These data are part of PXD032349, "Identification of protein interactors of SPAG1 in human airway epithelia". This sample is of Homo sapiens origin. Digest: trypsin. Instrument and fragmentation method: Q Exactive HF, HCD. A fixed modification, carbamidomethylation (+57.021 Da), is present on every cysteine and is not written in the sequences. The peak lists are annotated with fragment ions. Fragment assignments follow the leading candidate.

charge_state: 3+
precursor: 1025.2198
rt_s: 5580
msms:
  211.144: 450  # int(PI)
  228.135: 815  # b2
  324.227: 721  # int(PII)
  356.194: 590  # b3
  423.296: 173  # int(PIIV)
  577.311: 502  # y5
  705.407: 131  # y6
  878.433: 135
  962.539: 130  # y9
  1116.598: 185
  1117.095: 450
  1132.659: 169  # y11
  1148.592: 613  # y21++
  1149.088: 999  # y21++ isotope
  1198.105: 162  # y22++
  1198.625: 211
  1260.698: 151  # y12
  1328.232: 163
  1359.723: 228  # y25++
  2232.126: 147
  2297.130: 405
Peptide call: NIQPIIVPGM(+15.99)LEYESLQGISGLKPTGFR (90%)
Mods: oxidation on M10; Elemental formula: C139H225N35O41S; Precursor error: +1.9 ppm; Matched intensity: 77%; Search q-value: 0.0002; Source protein: Unconventional myosin-Vc (MYO5C, Q9NQX4); Neutral mass: 3072.638 Da; Order not shown by the fragments: N1-I2, P4-I6, P8-L16, G18-I19, S20-L22, P24-R28